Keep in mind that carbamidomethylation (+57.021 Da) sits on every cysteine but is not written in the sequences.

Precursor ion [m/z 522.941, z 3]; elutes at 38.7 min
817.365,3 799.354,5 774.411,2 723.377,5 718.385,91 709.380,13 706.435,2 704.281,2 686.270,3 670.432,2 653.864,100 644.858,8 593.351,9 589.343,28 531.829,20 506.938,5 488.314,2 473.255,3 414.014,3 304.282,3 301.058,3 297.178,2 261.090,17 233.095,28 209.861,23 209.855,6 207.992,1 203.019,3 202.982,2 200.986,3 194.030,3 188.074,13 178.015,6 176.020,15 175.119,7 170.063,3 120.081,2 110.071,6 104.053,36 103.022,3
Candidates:
1. MEEDSIRLPAHLR 99%
Modified residues: none
Elemental formula: C66H111N21O21S
Share of listed intensity explained: 75%
Cleavages seen: 8 of 12
Protein: Transcription factor ETV6 (ETV6, P41212)
Residues: 43-55
Precursor neutral mass: 1565.801 Da
Order not shown by the fragments: I6-R7, P9-L12
Marked peaks:
y11 2+: 653.86
y12 2+: 718.39
Imm-M: 104.05
y10 2+: 589.34
a2: 233.10
y9 2+: 531.83
b2: 261.09
y12-H2O 2+: 709.38
y5: 593.35
y11-H2O 2+: 644.86
y1: 175.12
Imm-H: 110.07
y8 2+: 488.31
y6: 706.44
y5 2+: 297.18

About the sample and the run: Organism of origin: Homo sapiens. Recorded for this sample: strain: U2OS; material: cells; extract: SUMO-modified peptides enriched; method: Q Exactive HF, fractionated; fraction: fraction 3. Digestion: trypsin. Fragmented using HCD.